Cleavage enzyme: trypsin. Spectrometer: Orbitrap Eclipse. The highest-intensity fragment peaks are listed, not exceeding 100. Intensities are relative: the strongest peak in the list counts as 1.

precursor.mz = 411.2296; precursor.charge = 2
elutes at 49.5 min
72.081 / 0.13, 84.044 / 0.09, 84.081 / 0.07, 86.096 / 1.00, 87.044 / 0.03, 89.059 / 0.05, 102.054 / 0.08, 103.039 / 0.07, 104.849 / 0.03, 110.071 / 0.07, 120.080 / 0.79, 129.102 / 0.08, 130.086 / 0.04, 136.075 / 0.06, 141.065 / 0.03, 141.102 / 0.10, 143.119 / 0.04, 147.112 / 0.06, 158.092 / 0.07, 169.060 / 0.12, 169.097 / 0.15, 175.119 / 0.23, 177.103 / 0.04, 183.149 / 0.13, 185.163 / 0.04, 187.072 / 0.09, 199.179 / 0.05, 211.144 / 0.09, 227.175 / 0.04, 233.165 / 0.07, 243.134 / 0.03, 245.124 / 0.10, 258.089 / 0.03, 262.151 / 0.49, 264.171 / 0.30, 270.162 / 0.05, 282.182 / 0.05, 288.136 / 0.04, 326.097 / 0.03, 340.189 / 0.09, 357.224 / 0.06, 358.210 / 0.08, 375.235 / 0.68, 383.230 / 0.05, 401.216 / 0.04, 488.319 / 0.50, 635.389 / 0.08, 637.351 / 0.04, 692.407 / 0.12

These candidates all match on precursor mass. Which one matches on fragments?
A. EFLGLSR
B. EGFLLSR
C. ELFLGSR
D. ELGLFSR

Choice B (EGFLLSR).

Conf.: 99%
Assigned peaks: 175.119 y_1, 262.151 y_2, 375.235 y_3, 488.319 y_4, 635.389 y_5, 692.407 y_6, 187.072 b_2, 158.092 y_1-NH3, 245.124 y_2-NH3, 357.224 y_3-H2O, 358.210 y_3-NH3, 169.060 b_2-H2O, 102.054 a_1, 199.179 int LL-CO, 227.175 int LL, 84.044 imm E-H2O, 86.096 imm L/I, 120.080 imm F